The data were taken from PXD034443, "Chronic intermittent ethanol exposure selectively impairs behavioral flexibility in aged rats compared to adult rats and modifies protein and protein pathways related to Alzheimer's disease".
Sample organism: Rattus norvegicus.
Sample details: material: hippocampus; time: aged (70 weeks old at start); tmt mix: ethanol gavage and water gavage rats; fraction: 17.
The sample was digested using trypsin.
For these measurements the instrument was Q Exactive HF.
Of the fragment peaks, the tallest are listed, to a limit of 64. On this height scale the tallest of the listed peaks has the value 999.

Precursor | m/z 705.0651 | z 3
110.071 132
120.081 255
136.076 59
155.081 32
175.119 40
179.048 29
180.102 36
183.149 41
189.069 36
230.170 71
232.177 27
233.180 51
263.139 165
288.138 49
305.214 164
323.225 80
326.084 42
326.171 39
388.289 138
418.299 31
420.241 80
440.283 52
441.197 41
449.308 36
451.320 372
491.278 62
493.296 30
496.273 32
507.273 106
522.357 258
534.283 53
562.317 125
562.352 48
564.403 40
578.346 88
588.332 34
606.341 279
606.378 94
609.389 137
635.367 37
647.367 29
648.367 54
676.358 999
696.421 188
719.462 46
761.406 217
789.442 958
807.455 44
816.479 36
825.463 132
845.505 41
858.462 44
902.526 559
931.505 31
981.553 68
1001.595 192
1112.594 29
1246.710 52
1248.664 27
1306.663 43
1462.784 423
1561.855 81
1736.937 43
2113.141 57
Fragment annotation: 451.32: y1 +K(+304.21), 522.36: y2 +A, 609.39: y3 +S, 696.42: y4 +S, 825.46: y5 +E, 981.55: y7 +GV, 1112.59: y8 +M, 420.24: b1 +(+304.21)-D, 491.28: b2 +A, 562.32: b3 +A, 676.36: b4 +N, 789.44: b5 +I, 902.53: b6 +L, 1001.60: b7 +V, 807.46: y5-H2O, 648.37: a4, 189.07: int MG, 288.14: int VMG, 440.28: int NILV, 305.21: cleaved tag
Top candidate: (+304.21)-DAANILVMGVESSAK(+304.21)
Match confidence: 0.99
Lower-ranked matches: nothing close
Share of listed intensity explained: 58%
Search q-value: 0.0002
Protein: Required for meiotic nuclear division 1 homolog (Rmnd1, E9PU34)
Position in protein: 206-220
Observed mass: 2112.173 Da
Residues the ladder does not order: G9-V10